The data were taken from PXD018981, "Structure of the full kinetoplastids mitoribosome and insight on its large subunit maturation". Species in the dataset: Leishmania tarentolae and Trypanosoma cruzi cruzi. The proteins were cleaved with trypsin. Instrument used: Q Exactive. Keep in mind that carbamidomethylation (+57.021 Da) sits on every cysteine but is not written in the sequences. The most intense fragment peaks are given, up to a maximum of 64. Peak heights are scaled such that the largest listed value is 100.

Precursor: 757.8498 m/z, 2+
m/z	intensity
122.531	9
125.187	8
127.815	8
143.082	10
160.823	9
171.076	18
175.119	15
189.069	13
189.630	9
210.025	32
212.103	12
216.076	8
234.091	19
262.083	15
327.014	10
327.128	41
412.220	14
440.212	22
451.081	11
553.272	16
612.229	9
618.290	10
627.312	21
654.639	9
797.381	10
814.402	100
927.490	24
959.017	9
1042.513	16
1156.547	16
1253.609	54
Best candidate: CTPNDLPVEQGER - 99%
Modified residues: only the fixed ones
Chemical formula: C61H99N19O24S
Precursor mass error: +1.3 ppm
Backbone bonds with an ion: 7 of 12
Measured neutral mass: 1513.685 Da
Residues whose order the peaks leave open: C1-T2, P7-V8, E9-E12
Annotation: y1 at 175.119, internal PN at 212.103, a2 at 234.091, b2 at 262.083, internal PND at 327.128, internal PNDL at 440.212, y5 at 618.290, y11^2 at 627.312, y7-17 at 797.381, y7 at 814.402, y8 at 927.490, y9 at 1042.513, y10 at 1156.547, y11 at 1253.609